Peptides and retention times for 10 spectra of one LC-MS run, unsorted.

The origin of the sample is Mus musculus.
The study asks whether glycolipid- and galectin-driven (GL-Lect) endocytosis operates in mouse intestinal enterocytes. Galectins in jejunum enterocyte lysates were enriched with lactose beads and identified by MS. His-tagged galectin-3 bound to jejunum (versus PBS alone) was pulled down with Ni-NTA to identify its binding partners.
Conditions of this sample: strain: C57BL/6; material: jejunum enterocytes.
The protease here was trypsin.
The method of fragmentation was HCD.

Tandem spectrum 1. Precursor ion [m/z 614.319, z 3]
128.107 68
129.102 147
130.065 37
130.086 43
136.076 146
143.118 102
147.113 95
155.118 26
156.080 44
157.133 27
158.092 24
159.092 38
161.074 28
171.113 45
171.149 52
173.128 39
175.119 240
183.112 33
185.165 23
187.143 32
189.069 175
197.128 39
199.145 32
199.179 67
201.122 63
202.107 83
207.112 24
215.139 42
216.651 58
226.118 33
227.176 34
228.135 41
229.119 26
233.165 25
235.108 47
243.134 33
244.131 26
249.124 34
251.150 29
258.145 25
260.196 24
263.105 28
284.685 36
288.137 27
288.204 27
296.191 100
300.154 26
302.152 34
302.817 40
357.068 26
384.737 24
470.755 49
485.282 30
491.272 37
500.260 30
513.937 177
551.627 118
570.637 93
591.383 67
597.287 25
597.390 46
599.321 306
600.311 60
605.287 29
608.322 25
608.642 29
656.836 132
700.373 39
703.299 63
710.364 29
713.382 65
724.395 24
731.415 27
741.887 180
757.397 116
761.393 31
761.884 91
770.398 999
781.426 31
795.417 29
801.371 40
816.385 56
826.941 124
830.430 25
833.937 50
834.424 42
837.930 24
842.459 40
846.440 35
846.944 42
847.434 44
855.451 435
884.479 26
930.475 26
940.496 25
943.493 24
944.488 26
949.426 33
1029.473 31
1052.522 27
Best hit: MGIGGLDKEFSDIFRR
Chance of being right: 99%
Peak identities: 175.119: y1 +R, 296.191: y4 2+ +IFR, 940.496: y7 +FSD, 470.755: y7 2+, 599.321: y9 2+ +KE, 656.836: y10 2+ +D, 713.382: y11 2+ +L, 741.887: y12 2+ +G, 770.398: y13 2+ +G, 513.937: y13 3+, 826.941: y14 2+ +I, 551.627: y14 3+, 855.451: y15 2+ +G, 570.637: y15 3+, 189.069: b2 +MG, 302.152: b3 +I, 158.092: y1-NH3, 1052.522: y8-NH3, 761.393: y13-H2O 2+, 761.884: y13-NH3 2+, 846.440: y15-H2O 2+, 846.944: y15-NH3 2+, 161.074: a2, 608.642: prec-NH3 3+, 143.118: internal GI-CO, 171.113: internal GI, 201.122: internal LD-CO, 207.112: internal FS-CO, 228.135: internal GIG, 229.119: internal LD, 235.108: internal FS, 258.145: internal KE
Retention time: 74.1 min

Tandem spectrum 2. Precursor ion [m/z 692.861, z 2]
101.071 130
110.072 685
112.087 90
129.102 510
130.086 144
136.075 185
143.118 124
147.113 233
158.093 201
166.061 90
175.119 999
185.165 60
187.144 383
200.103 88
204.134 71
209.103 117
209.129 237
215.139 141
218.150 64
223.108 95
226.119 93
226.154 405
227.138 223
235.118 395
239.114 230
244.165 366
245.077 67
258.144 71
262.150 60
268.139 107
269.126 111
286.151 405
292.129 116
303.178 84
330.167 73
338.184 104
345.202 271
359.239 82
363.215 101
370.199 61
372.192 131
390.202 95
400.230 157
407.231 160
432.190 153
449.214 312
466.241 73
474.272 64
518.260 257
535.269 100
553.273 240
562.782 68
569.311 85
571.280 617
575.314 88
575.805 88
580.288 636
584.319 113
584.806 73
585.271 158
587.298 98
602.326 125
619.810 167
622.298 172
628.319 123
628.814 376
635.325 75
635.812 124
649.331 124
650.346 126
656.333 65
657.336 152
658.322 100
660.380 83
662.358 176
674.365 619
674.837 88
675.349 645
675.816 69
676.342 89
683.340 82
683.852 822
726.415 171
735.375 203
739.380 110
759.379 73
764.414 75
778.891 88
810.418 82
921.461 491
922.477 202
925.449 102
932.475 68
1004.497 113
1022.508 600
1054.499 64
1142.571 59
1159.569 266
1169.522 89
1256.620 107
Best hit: KPHTWLTQMSR
Chance of being right: 99%
Peak identities: 175.119: y1 +R, 262.150: y2 +S, 622.298: y5 +TQM, 735.375: y6 +L, 921.461: y7 +W, 1022.508: y8 +T, 1159.569: y9 +H, 580.288: y9 2+, 1256.620: y10 +P, 628.814: y10 2+, 226.154: b2 +KP, 363.215: b3 +H, 650.346: b5 +TW, 158.093: y1-NH3, 1004.497: y8-H2O, 571.280: y9-H2O 2+, 619.810: y10-H2O 2+, 209.129: b2-NH3, 345.202: b3-H2O, 683.852: prec-H2O 2+, 101.071: imm(Q), 110.072: imm(H), 112.087: imm(R-NH3)
Retention time: 29.9 min

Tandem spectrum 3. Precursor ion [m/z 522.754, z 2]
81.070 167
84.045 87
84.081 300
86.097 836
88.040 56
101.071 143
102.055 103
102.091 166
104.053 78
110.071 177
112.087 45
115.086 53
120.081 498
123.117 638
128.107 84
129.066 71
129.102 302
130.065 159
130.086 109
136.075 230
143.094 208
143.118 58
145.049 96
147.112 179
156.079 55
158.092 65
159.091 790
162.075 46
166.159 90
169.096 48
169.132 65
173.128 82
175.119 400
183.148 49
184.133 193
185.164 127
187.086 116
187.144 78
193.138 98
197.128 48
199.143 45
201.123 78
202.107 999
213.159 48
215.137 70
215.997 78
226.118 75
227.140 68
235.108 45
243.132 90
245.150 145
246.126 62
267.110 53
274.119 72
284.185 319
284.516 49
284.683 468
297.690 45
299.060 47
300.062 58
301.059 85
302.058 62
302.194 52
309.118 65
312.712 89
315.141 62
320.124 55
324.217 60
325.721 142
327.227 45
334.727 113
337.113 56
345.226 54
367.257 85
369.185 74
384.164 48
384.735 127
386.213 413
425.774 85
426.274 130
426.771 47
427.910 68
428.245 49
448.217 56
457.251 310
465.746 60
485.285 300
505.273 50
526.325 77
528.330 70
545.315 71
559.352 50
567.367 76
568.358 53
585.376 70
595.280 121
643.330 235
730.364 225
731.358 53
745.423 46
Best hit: GAWSWAPGGR
Chance of being right: 99%
Peak identities: 175.119: y1 +R, 386.213: y4 +PGG, 457.251: y5 +A, 643.330: y6 +W, 730.364: y7 +S, 129.066: b2 +GA, 315.141: b3 +W, 158.092: y1-NH3, 369.185: y4-NH3, 384.164: b4-H2O, 101.071: a2, 226.118: internal APG, 112.087: imm(R-NH3), 159.091: imm(W)
Retention time: 55.1 min

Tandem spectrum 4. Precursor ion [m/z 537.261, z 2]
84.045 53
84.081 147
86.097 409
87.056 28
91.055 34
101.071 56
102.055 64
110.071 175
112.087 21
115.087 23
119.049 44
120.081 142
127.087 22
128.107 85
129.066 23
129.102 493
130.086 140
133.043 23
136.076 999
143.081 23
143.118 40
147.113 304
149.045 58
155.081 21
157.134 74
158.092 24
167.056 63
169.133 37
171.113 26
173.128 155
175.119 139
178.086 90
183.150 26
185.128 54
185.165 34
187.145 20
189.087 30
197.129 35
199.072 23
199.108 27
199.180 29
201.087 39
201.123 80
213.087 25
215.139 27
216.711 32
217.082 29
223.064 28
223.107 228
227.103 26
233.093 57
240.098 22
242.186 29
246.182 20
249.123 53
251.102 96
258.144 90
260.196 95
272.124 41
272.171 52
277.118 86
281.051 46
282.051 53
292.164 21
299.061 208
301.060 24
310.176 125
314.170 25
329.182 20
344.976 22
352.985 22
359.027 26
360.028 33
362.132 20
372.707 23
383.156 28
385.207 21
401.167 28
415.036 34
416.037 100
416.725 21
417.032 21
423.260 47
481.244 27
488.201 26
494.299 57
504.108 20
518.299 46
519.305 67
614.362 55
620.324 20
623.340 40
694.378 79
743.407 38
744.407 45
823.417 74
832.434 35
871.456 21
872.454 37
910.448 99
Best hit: YSEAEALYK
Chance of being right: 99%
Peak identities: 147.113: y1 +K, 310.176: y2 +Y, 423.260: y3 +L, 494.299: y4 +A, 623.340: y5 +E, 694.378: y6 +A, 823.417: y7 +E, 910.448: y8 +S, 251.102: b2 +YS, 129.102: y1-H2O, 130.086: y1-NH3, 292.164: y2-H2O, 233.093: b2-H2O, 362.132: b3-H2O, 223.107: a2, 272.124: internal AEA, 314.170: internal EAL, 385.207: internal AEAL, 401.167: internal EAEA, 84.045: imm(E-H2O), 84.081: imm(K-NH3), 86.097: imm(L/I), 102.055: imm(E), 136.076: imm(Y)
Apparently also in the isolation window: SLGAPETLQR (2+), giving 175.119: y1, 201.123: b2, 258.144: b3, 329.182: b4, 743.407: y6, 871.456: y8
Retention time: 38.2 min

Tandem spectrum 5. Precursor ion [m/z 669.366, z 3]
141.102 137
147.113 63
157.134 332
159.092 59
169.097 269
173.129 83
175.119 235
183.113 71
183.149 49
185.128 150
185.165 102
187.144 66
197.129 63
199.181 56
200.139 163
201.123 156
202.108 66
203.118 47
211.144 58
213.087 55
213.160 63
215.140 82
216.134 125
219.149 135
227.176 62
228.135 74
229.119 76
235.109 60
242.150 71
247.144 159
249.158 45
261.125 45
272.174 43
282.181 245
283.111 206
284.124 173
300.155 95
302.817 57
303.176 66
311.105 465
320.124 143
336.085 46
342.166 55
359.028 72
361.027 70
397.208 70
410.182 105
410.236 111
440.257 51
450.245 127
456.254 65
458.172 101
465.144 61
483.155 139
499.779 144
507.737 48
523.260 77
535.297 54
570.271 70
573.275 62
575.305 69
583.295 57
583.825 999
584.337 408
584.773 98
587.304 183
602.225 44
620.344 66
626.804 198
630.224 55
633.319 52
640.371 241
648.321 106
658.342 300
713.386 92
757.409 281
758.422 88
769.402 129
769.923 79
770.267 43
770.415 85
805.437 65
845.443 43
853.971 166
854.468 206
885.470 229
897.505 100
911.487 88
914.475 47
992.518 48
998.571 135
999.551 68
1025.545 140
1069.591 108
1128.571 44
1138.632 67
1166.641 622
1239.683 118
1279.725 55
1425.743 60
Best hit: ALDPALWTIQKVFYQGR
Chance of being right: 99%
Peak identities: 175.119: y1 +R, 523.260: y4 +YQG, 769.402: y6 +VF, 897.505: y7 +K, 1025.545: y8 +Q, 1138.632: y9 +I, 1239.683: y10 +T, 620.344: y10 2+, 1425.743: y11 +W, 713.386: y11 2+, 769.923: y12 2+ +L, 805.437: y13 2+ +A, 853.971: y14 2+ +P, 911.487: y15 2+ +D, 185.128: b2 +AL, 300.155: b3 +D, 397.208: b4 +P, 157.134: a2, 159.092: imm(W), 854.468: y14 2+ M+1
Retention time: 87.8 min

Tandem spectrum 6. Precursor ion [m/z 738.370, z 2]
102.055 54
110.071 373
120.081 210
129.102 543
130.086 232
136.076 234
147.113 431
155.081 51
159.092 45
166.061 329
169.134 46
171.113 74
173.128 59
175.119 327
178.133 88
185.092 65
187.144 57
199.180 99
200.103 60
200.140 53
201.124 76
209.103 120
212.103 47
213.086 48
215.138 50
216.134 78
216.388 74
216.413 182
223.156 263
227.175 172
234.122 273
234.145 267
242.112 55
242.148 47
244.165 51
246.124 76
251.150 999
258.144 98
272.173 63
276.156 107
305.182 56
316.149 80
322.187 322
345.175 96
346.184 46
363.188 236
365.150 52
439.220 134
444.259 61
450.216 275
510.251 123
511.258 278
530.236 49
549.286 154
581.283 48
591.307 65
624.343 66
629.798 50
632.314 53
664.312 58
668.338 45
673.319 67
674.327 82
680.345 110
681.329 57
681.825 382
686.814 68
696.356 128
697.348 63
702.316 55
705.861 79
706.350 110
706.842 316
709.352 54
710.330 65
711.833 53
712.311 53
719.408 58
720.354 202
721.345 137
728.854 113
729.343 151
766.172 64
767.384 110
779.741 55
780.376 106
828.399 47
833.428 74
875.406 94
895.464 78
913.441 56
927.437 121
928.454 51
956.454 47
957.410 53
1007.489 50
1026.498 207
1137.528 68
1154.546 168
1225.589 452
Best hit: LHAQMQAFVSESK
Chance of being right: 99%
Peak identities: 147.113: y1 +K, 234.145: y2 +S, 363.188: y3 +E, 450.216: y4 +S, 549.286: y5 +V, 696.356: y6 +F, 767.384: y7 +A, 895.464: y8 +Q, 1026.498: y9 +M, 1154.546: y10 +Q, 1225.589: y11 +A, 681.825: y12 2+ +H, 251.150: b2 +LH, 322.187: b3 +A, 581.283: b5 +QM, 709.352: b6 +Q, 780.376: b7 +A, 927.437: b8 +F, 129.102: y1-H2O, 130.086: y1-NH3, 216.134: y2-H2O, 345.175: y3-H2O, 439.220: y8-H2O 2+, 1137.528: y10-NH3, 673.319: y12-NH3 2+, 223.156: a2, 200.103: internal AQ, 209.103: internal HA, 316.149: internal VSE, 102.055: imm(E), 110.071: imm(H), 120.081: imm(F)
Retention time: 39.1 min

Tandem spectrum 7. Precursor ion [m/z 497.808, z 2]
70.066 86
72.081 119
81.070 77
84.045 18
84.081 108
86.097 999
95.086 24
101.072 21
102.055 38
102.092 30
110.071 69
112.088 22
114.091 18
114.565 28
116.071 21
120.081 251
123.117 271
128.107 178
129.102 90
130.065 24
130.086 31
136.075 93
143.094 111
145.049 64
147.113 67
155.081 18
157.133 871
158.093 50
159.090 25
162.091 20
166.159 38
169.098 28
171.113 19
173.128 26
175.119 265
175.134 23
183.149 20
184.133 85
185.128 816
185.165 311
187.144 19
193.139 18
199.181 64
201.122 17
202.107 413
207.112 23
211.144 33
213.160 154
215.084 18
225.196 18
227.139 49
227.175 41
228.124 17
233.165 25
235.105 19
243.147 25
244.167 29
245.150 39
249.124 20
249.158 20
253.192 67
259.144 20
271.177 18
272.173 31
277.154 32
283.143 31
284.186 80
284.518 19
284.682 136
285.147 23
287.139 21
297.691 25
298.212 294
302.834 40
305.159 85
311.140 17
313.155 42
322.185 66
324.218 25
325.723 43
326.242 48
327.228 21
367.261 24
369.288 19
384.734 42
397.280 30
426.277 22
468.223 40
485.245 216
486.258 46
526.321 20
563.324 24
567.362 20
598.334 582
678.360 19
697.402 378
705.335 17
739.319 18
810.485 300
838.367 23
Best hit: ALLVLYFR
Chance of being right: 99%
Peak identities: 175.119: y1 +R, 322.185: y2 +F, 485.245: y3 +Y, 598.334: y4 +L, 697.402: y5 +V, 810.485: y6 +L, 185.128: b2 +AL, 298.212: b3 +L, 397.280: b4 +V, 158.093: y1-NH3, 305.159: y2-NH3, 468.223: y3-NH3, 157.133: a2, 369.288: a4, 185.165: internal LV-CO, 199.181: internal LL-CO, 213.160: internal LV, 227.175: internal LL, 249.158: internal LY-CO, 277.154: internal LY, 283.143: internal YF-CO, 311.140: internal YF, 326.242: internal LLV, 72.081: imm(V), 86.097: imm(L/I), 112.088: imm(R-NH3), 120.081: imm(F), 136.075: imm(Y)
Retention time: 79.6 min

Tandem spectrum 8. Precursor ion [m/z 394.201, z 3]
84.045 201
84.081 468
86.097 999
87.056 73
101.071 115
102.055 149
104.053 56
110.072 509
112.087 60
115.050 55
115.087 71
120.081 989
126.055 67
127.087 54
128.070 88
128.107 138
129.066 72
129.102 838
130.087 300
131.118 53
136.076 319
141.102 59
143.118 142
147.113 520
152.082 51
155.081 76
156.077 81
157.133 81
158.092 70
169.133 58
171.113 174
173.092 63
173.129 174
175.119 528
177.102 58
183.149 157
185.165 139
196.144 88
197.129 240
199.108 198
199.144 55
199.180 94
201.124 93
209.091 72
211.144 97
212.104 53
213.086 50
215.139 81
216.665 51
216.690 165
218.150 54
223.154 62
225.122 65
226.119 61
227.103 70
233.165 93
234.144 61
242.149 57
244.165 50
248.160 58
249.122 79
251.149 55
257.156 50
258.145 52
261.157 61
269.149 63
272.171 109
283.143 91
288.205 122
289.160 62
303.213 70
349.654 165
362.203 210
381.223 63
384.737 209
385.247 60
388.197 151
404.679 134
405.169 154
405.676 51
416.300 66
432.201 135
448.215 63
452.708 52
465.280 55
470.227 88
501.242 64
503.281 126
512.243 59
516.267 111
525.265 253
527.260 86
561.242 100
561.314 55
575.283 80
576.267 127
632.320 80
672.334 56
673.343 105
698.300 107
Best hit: QLLQHEC(cam)PR
Chance of being right: 99%
Peak identities: 175.119: y1 +R, 272.171: y2 +P, 432.201: y3 +C(cam), 561.242: y4 +E, 698.300: y5 +H, 349.654: y5 2+, 470.227: y7 2+ +LQ, 242.149: b2 +QL, 158.092: y1-NH3, 404.679: y6-H2O 2+, 405.169: y6-NH3 2+, 225.122: b2-NH3, 465.280: b4-H2O, 101.071: a1, 388.197: prec-H2O 3+, 84.045: imm(E-H2O), 86.097: imm(L/I), 102.055: imm(E), 110.072: imm(H), 112.087: imm(R-NH3)
Retention time: 24.0 min

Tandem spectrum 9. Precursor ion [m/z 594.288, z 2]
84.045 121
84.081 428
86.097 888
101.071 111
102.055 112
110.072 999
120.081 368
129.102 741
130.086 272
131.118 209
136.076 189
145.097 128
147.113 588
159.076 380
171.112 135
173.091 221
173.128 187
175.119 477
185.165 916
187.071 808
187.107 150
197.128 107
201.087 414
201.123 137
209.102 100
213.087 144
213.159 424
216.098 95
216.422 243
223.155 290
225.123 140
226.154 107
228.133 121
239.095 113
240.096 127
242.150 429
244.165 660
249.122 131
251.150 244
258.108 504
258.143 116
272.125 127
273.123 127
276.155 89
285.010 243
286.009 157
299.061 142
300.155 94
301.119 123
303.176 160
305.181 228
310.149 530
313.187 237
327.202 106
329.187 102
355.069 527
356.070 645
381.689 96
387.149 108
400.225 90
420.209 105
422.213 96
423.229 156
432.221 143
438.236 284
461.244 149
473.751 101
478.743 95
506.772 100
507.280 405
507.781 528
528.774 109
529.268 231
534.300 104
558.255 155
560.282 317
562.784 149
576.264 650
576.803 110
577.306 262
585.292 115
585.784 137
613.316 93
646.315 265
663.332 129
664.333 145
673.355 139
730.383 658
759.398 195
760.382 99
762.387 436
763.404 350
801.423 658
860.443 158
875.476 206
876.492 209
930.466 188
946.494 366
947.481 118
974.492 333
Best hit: DAAEAGLQEQR
Chance of being right: 99%
Peak identities: 175.119: y1 +R, 303.176: y2 +Q, 432.221: y3 +E, 560.282: y4 +Q, 673.355: y5 +L, 730.383: y6 +G, 801.423: y7 +A, 930.466: y8 +E, 187.071: b2 +DA, 258.108: b3 +A, 387.149: b4 +E, 240.096: b3-H2O, 159.076: a2, 242.150: internal AGL, 272.125: internal AAE, 84.045: imm(E-H2O), 86.097: imm(L/I), 101.071: imm(Q), 102.055: imm(E)
Retention time: 29.2 min

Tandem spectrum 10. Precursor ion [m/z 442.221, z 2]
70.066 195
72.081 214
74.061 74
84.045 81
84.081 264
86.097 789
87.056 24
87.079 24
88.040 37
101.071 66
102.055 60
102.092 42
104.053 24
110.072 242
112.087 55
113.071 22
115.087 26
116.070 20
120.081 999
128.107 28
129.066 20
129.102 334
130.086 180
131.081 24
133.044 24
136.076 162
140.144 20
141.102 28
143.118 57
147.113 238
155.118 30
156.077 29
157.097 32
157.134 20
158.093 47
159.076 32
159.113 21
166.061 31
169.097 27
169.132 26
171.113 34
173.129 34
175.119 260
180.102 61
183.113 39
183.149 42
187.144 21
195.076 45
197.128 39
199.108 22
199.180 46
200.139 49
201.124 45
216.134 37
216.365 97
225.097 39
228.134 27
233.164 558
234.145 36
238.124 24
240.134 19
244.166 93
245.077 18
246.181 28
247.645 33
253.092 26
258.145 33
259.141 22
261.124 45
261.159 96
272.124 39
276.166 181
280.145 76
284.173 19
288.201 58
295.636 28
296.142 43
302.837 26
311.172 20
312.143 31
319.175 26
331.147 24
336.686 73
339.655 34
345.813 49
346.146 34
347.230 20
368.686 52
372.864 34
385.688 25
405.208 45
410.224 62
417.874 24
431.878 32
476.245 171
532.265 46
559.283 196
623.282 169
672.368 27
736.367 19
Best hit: FLM(ox)AETR
Chance of being right: 99%
Peak identities: 175.119: y1 +R, 276.166: y2 +T, 405.208: y3 +E, 476.245: y4 +A, 623.282: y5 +M(ox), 312.143: y5 2+, 736.367: y6 +L, 368.686: y6 2+, 261.159: b2 +FL, 158.093: y1-NH3, 259.141: y2-NH3, 559.283: y5-CH4SO, 280.145: y5-CH4SO 2+, 672.368: y6-CH4SO, 336.686: y6-CH4SO 2+, 233.164: a2, 410.224: prec-CH4SO 2+, 261.124: internal LM(ox), 74.061: imm(T), 84.045: imm(E-H2O), 86.097: imm(L/I), 102.055: imm(E), 104.053: imm(M), 112.087: imm(R-NH3), 120.081: imm(F)
Retention time: 30.4 min